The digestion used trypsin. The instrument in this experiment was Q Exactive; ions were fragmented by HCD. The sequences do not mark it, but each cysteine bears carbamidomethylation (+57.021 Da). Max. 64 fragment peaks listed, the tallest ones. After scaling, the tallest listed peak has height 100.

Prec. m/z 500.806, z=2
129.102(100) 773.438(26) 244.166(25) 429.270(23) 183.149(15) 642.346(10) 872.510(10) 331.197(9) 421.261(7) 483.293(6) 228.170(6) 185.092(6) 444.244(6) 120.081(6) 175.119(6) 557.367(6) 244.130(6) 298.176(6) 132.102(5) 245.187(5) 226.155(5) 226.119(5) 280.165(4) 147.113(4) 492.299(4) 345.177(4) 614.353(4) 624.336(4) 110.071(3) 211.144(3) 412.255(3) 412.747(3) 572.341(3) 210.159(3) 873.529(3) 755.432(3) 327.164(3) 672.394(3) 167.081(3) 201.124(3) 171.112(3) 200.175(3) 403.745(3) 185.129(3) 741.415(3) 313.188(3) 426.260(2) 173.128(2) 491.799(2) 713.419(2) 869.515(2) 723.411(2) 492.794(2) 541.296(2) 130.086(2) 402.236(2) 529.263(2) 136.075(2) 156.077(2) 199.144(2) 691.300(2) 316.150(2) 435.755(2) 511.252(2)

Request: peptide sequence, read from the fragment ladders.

Neutral precursor mass: 999.597 Da, from m/z 500.806 at charge 2+.

The y series goes from the C-terminus, and its starting value is water plus a proton (19.018):
y1 132.102: +113.084 = L/I
y2 245.187: +113.085 = L/I
y4 429.270: +184.083 = a gap, perhaps P + S
y5 557.367: +128.097 = K
y6 672.394: +115.027 = D
y7 773.438: +101.044 = T
y8 872.510: +99.072 = V
Going from the last y ion to the whole peptide (MH+): 128.09 = K

b ions: N-terminus first, starting mass one proton (1.007):
b2 228.170: +227.163 = a gap, perhaps K + V
b4 444.244: +216.074 = a gap, perhaps D + T, or E + S
b5 572.341: +128.097 = K
b 869.515: +297.174 = a stretch that the mass alone does not identify
Subtract the last b ion from the whole peptide (MH+, less water): 113.08 = L/I

Combined: KVTDK[184.083 Da]LL. These steps give only the mass of each gap. L stands for leucine or isoleucine, which have the same mass.

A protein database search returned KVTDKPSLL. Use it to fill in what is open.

184.083 = PS (calculated 184.085)
Its calculated mass is 999.596 Da, and the precursor gives 999.597.

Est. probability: 0.99
Annotated peaks:
y1	132.102
a2	200.175
b2-H2O	210.159
b2-NH3	211.144
b2	228.170
y2	245.187
int(PSL-H2O)	280.165
int(PSL)	298.176
int(KPS)	313.188
int(VTD)	316.150
int(TDK-H2O)	327.164
int(TDK)	345.177
b8-H2O++	426.260
y4	429.270
b4	444.244
precursor-H2O++	491.799
precursor-NH3++	492.299
y5	557.367
b5	572.341
y6	672.394
y7-H2O	755.432
y7	773.438
b8	869.515
y8	872.510